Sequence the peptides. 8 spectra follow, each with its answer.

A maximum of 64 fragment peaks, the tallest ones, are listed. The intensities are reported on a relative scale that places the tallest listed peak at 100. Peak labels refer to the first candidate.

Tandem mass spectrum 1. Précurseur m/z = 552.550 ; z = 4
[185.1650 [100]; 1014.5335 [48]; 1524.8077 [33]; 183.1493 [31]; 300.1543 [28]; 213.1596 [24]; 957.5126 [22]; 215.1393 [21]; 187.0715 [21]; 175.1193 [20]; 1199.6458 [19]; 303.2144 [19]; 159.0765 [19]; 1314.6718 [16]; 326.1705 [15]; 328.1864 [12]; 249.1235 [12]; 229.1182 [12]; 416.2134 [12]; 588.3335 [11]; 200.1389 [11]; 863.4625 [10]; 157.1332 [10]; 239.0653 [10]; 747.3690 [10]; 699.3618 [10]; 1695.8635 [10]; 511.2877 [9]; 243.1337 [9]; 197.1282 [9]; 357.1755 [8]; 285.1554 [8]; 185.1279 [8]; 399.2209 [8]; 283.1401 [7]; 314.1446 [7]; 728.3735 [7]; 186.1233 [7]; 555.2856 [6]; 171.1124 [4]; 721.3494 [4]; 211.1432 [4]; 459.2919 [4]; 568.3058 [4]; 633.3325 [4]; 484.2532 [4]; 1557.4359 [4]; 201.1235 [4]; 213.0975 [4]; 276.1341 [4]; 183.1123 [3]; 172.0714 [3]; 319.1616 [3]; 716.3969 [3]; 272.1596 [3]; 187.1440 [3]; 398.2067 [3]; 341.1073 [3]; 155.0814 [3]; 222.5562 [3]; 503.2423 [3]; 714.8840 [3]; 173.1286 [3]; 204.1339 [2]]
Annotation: 175.1193: y1 +R; 303.2144: y2 +K; 633.3325: y5 +NSE; 747.3690: y6 +N; 957.5126: y8 +PL; 1014.5335: y9 +G; 1199.6458: y11 +GK; 1314.6718: y12 +D; 1524.8077: y14 +PI; 1695.8635: y16 +GN; 213.1596: b2 +VI; 328.1864: b3 +D; 399.2209: b4 +A; 588.3335: b12-H2O++; 185.1650: a2; 155.0814: int(GP); 157.1332: int(AL-CO); 159.0765: int(DA-CO); 171.1124: int(LG); 172.0714: int(GN); 183.1493: int(PI-CO); 185.1279: int(AL); 186.1233: int(GK); 187.0715: int(DA); 201.1235: int(ID-CO); 211.1432: int(PI); 229.1182: int(ID); 285.1554: int(LGN); 300.1543: int(IDA); 326.1705: int(PID); 357.1755: int(DALG); 511.2877: int(PIDGK); 568.3058: int(PIDGKG)
Best hit: VIDALGNPIDGKGPLNNSEKR (prob. 0.99)
Molecular formula: C94H159N29O32; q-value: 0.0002; Observed mass: 2206.171 Da

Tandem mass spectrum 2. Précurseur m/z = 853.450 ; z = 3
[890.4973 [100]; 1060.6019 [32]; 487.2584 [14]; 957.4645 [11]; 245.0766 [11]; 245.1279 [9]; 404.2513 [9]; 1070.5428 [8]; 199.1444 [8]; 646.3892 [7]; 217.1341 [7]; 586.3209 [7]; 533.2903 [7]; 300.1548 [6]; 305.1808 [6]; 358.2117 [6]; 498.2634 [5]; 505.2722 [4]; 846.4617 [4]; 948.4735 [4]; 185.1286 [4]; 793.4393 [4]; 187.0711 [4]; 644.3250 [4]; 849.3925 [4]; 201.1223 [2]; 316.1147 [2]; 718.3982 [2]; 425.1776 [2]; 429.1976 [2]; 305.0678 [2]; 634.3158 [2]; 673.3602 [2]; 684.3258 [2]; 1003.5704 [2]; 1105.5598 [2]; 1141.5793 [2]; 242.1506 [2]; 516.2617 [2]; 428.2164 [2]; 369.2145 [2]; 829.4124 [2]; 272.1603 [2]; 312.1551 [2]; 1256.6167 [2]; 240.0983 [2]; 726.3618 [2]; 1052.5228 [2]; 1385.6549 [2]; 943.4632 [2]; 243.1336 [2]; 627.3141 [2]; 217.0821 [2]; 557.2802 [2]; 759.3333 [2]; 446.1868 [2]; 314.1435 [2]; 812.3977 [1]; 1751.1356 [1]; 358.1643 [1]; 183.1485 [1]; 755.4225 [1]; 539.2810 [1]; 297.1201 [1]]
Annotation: 305.1808: y3 +SAK; 404.2513: y4 +V; 533.2903: y5 +E; 646.3892: y6 +L; 793.4393: y7 +F; 890.4973: y8 +P; 1003.5704: y9 +I; 1060.6019: y10 +G; 199.1444: b2 +VV; 516.2617: b5 +STE; 644.3250: b6 +Q; 829.4124: b8 +GQ; 957.4645: b9 +Q; 1070.5428: b10 +L; 1141.5793: b11 +A; 1256.6167: b12 +D; 1385.6549: b13 +E; 201.1223: y2-NH3; 369.2145: b4-H2O; 498.2634: b5-H2O; 684.3258: b7-NH3; 1052.5228: b10-H2O; 185.1286: int(LA); 187.0711: int(AD); 217.0821: int(DE-CO); 217.1341: int(PF-CO); 242.1506: int(QL); 243.1336: int(EL); 245.0766: int(DE); 245.1279: int(PF); 300.1548: int(LAD); 314.1435: int(QGQ); 316.1147: int(ADE); 358.2117: int(IPF); 428.2164: int(QLAD); 429.1976: int(LADE); 446.1868: int(STEQ); 487.2584: int(PFLE); 586.3209: int(PFLEV)
Best hit: VVSTEQGQQLADELGIPFLEVSAK (prob. 0.99)
Molecular formula: C113H184N28O39; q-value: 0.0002; Observed mass: 2557.328 Da

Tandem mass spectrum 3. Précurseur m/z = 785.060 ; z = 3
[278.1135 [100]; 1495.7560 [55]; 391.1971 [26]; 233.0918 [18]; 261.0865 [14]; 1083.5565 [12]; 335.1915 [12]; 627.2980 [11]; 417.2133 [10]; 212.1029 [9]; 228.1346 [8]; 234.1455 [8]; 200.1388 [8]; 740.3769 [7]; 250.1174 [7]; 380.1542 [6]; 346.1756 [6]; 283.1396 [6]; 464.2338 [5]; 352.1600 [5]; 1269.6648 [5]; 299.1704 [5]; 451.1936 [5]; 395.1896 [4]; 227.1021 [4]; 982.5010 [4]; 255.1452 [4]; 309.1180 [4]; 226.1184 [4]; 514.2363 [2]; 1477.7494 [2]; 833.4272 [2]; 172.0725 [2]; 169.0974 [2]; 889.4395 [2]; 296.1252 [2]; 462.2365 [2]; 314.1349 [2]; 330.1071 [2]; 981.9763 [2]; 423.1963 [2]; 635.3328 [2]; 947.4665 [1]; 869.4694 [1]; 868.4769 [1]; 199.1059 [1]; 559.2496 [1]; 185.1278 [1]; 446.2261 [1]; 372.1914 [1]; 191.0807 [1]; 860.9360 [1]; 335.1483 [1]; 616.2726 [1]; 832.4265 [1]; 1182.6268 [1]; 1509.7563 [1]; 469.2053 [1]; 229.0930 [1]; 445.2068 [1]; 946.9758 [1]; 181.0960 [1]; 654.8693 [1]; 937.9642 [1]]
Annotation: 234.1455: y2 +SK; 335.1915: y3 +T; 464.2338: y4 +E; 627.2980: y5 +Y; 740.3769: y6 +I; 868.4769: y7 +K; 982.5010: y8 +N; 1083.5565: y9 +T; 1182.6268: y10 +V; 1269.6648: y11 +S; 635.3328: y11++; 1495.7560: y13 +PE; 832.4265: y15++ +PA; 860.9360: y16++ +G; 889.4395: y17++ +G; 981.9763: y19++ +AN; 278.1135: b2 +YN; 391.1971: b3 +L; 462.2365: b4 +A; 446.2261: y4-H2O; 1477.7494: y13-H2O; 937.9642: y18-NH3++; 261.0865: b2-NH3; 445.2068: b4-NH3; 559.2496: b5-NH3; 616.2726: b6-NH3; 250.1174: a2; 169.0974: int(PA); 172.0725: int(NG); 185.1278: int(LA); 199.1059: int(PE-CO); 200.1388: int(NL-CO); 212.1029: int(GGP); 226.1184: int(GPA); 227.1021: int(PE); 228.1346: int(NL); 229.0930: int(NGG); 283.1396: int(GGPA); 296.1252: int(PES-H2O); 299.1704: int(NLA); 314.1349: int(PES); 395.1896: int(PAPE)
Best hit: YNLANGGPAPESVTNKIYETSK (prob. 0.99)
Molecular formula: C103H161N27O36; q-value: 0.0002; Observed mass: 2352.158 Da

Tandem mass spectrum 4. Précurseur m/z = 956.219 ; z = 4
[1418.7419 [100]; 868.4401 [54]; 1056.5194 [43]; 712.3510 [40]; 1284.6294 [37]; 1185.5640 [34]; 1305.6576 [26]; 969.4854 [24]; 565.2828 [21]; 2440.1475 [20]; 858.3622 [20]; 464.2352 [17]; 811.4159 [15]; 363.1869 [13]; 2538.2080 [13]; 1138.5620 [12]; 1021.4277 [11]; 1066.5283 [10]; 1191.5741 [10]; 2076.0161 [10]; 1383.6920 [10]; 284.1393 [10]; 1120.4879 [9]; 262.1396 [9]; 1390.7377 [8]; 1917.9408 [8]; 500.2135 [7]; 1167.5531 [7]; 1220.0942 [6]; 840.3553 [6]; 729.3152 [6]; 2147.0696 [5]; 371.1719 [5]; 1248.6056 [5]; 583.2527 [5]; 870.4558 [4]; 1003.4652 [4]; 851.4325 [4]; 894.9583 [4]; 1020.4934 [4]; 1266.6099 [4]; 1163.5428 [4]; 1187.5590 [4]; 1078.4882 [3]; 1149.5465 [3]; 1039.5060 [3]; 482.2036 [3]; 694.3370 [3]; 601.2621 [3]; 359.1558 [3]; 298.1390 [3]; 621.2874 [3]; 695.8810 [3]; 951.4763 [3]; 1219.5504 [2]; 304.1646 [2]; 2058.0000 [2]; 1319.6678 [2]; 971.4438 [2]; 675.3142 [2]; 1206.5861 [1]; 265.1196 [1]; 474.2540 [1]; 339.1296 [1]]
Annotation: 262.1396: y2 +DK; 363.1869: y3 +T; 464.2352: y4 +T; 565.2828: y5 +T; 712.3510: y6 +F; 811.4159: y7 +V; 868.4401: y8 +G; 969.4854: y9 +T; 1056.5194: y10 +S; 1185.5640: y11 +E; 1284.6294: y12 +V; 1383.6920: y13 +V; 1066.5283: b8; 1305.6576: b11 +PAA; 1418.7419: b12 +I; 851.4325: b14++ +PW; 894.9583: b15++ +S; 1917.9408: b16 +E; 2076.0161: b18 +TG; 2147.0696: b19 +A; 1138.5620: b20++ +E; 1220.0942: b21++ +Y; 2538.2080: b22 +V; 694.3370: y6-H2O; 951.4763: y9-H2O; 1167.5531: y11-H2O; 1266.6099: y12-H2O; 2058.0000: b18-H2O; 1390.7377: a12; 284.1393: int(PW); 304.1646: int(GVF); 359.1558: int(ETGA); 371.1719: int(PWS); 500.2135: int(PWSE); 601.2621: int(PWSET)
Best hit: VKFYQERDPAAIPWSETGAEYVVESTGVFTTTDK (prob. 0.99)
Molecular formula: C173H257N41O57; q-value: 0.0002; Observed mass: 3820.847 Da

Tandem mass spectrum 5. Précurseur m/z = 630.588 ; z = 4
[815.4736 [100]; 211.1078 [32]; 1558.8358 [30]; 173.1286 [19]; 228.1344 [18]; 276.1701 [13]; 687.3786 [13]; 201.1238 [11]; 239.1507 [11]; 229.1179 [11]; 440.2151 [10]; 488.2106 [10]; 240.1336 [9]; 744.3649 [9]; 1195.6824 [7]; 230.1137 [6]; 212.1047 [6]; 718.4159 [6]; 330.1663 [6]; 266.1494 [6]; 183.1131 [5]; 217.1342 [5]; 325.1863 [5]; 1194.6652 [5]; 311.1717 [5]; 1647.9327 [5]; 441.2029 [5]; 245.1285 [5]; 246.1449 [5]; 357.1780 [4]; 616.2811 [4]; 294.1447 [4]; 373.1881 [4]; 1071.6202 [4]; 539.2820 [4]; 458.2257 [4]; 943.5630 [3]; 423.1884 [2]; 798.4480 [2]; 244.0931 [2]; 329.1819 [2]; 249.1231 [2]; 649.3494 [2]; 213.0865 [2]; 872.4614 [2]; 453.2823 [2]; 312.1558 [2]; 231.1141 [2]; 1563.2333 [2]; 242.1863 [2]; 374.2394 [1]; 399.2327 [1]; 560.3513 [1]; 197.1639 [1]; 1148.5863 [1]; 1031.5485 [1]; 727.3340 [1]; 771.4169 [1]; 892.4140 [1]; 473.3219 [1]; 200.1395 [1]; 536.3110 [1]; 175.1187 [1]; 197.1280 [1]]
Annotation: 473.3219: y4; 560.3513: y5 +S; 718.4159: y7 +GT; 815.4736: y8 +P; 943.5630: y9 +K; 1071.6202: y10 +Q; 536.3110: y10++; 1558.8358: y14; 1031.5485: y18++; 229.1179: b2 +[Acetyl]-SV; 357.1780: b3 +Q; 458.2257: b4 +T; 200.1395: y3-NH3++; 798.4480: y8-NH3; 399.2327: y8-H2O++; 649.3494: y12-NH3++; 771.4169: y14-NH3++; 211.1078: b2-H2O; 440.2151: b4-H2O; 441.2029: b4-NH3; 539.2820: b5-H2O; 201.1238: a2; 329.1819: a3; 212.1047: int(QT-H2O); 217.1342: int(PF-CO); 228.1344: int(VQ); 230.1137: int(QT); 244.0931: int(QD); 245.1285: int(PF); 276.1701: int(FK); 312.1558: int(TVE-H2O); 330.1663: int(TVE); 373.1881: int(PFQ); 488.2106: int(PFQD); 744.3649: int(PFQDQK)
Best hit: [Acetyl]-SVQTVEFKPFQDQKPGTSGLRK (prob. 0.90)
Molecular formula: C112H179N31O35; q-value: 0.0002; Observed mass: 2518.323 Da

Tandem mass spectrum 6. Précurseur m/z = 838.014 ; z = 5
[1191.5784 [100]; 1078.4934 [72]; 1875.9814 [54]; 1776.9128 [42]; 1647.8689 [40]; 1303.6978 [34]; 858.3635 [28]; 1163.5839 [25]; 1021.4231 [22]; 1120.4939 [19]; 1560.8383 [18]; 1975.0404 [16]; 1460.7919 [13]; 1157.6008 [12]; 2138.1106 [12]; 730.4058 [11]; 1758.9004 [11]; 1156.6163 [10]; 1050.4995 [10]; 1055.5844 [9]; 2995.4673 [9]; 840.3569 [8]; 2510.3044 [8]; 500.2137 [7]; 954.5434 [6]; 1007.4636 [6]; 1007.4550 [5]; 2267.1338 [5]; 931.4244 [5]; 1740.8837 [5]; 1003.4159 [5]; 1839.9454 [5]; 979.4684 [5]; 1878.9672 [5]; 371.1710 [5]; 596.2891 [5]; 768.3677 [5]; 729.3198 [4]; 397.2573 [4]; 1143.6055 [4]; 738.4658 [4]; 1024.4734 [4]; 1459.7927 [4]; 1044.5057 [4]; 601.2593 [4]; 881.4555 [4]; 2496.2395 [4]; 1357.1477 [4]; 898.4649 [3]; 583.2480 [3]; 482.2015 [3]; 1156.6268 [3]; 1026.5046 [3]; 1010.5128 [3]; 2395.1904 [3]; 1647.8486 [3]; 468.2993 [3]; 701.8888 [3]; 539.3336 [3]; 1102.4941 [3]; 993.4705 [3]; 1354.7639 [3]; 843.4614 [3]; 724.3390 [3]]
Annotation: 397.2573: y3 +HLK; 468.2993: y4 +A; 539.3336: y5 +A; 738.4658: y7 +KA; 954.5434: y9 +TD; 1055.5844: y10 +T; 1156.6268: y11 +T; 1303.6978: y12 +F; 701.8888: y13++ +V; 1459.7927: y14 +G; 730.4058: y14++; 1560.8383: y15 +T; 1647.8689: y16 +S; 1776.9128: y17 +E; 1875.9814: y18 +V; 1975.0404: y19 +V; 2138.1106: y20 +Y; 2267.1338: y21 +E; 2395.1904: y23 +GA; 2496.2395: y24 +T; 2995.4673: y28; 724.3390: b5; 1007.4550: b8 +DPA; 1078.4934: b9 +A; 1191.5784: b10 +I; 596.2891: b10++; 1758.9004: y17-H2O; 979.4684: a8; 1050.4995: a9; 1163.5839: a10; 371.1710: int(PWS); 500.2137: int(PWSE); 601.2593: int(PWSET)
Best hit: FYQERDPAAIPWSETGAEYVVESTGVFTTTDKAAAHLK (prob. 0.99)
Molecular formula: C189H281N47O61; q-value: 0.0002; Observed mass: 4185.034 Da

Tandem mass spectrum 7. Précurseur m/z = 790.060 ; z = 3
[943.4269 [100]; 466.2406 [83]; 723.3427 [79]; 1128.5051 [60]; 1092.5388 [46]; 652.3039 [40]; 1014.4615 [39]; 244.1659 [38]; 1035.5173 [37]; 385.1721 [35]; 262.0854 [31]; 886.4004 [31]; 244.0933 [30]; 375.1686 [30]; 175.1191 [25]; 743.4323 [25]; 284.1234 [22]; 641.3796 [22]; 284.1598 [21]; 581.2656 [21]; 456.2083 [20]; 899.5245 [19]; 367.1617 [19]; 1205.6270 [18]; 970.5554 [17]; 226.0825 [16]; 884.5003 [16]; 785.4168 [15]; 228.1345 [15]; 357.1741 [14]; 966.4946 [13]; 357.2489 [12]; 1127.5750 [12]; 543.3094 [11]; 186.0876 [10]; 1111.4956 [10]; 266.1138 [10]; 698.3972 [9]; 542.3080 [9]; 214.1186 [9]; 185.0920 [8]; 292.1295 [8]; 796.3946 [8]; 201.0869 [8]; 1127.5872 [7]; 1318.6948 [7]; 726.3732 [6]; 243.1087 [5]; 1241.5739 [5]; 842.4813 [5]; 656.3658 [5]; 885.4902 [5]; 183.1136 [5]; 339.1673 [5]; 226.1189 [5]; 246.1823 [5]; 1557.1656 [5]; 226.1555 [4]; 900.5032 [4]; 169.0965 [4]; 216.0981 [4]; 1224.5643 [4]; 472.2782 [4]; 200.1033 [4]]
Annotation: 175.1191: y1 +R; 466.2406: y4 +GYA; 581.2656: y5 +D; 652.3039: y6 +A; 723.3427: y7 +A; 886.4004: y8 +Y; 943.4269: y9 +G; 1014.4615: y10 +A; 1128.5051: y11 +N; 228.1345: b3 +AGV; 542.3080: b5 +KW; 641.3796: b6 +V; 698.3972: b7 +G; 884.5003: b9 +SV; 1127.5872: b11 +NE; 1224.5643: y12-NH3; 186.0876: int(NA); 214.1186: int(VN); 216.0981: int(NE-CO); 226.0825: int(NE-H2O); 243.1087: int(NAG); 244.0933: int(NE); 292.1295: int(AGY); 339.1673: int(NEL-H2O); 357.1741: int(NEL)
Best hit: AGVKWVGSVNELNAGYAADGYAR (prob. 0.99)
Molecular formula: C105H158N30O33; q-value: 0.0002; Observed mass: 2367.158 Da

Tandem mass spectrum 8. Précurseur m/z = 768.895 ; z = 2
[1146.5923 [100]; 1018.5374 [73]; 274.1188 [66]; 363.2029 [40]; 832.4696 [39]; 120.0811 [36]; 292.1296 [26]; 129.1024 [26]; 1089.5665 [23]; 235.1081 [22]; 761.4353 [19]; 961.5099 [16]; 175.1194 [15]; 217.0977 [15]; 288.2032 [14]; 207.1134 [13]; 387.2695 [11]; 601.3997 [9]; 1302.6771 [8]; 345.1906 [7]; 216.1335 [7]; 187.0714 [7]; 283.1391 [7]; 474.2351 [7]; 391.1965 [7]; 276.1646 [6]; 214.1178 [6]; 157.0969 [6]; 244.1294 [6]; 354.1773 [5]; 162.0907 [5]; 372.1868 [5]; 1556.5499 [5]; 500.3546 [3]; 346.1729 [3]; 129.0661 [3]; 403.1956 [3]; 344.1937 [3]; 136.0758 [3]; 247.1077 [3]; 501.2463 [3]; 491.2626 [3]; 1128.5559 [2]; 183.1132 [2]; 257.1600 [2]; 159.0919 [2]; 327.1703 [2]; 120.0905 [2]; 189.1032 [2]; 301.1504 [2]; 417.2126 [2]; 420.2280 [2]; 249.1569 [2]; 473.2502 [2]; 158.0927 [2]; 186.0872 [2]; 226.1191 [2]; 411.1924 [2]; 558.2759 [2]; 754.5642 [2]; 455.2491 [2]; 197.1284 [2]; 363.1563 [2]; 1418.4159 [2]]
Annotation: 175.1194: y1 +R; 288.2032: y2 +L; 387.2695: y3 +V; 500.3546: y4 +I; 601.3997: y5 +T; 761.4353: y6 +C[Carbamidomethyl]; 832.4696: y7 +A; 961.5099: y8 +E; 1018.5374: y9 +G; 1089.5665: y10 +A; 1146.5923: y11 +G; 1302.6771: y13 +GV; 235.1081: b2 +FS; 292.1296: b3 +G; 391.1965: b4 +V; 158.0927: y1-NH3; 217.0977: b2-H2O; 274.1188: b3-H2O; 501.2463: b6-H2O; 558.2759: b7-H2O; 207.1134: a2; 363.2029: a4; 129.0661: int(GA); 129.1024: int(GV-CO); 157.0969: int(GV); 186.0872: int(GAG); 187.0714: int(GE); 214.1178: int(GVG); 226.1191: int(SGV-H2O); 244.1294: int(SGV); 301.1504: int(SGVG); 474.2351: int(C[Carbamidomethyl]TIV); 120.0811: immonium F
Best hit: FSGVGAGEAC[Carbamidomethyl]TIVLR (prob. 0.99)
Molecular formula: C66H109N19O21S; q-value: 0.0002; Observed mass: 1535.775 Da

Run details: Taxonomy: Verticillium dahliae JR2. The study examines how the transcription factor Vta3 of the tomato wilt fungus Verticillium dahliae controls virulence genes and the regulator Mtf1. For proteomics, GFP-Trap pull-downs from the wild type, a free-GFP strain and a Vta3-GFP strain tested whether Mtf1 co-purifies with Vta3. The sample was digested using trypsin. Instrument used: Q Exactive HF. Fragment peaks have been charge-reduced to 1+ wherever their charge could be determined.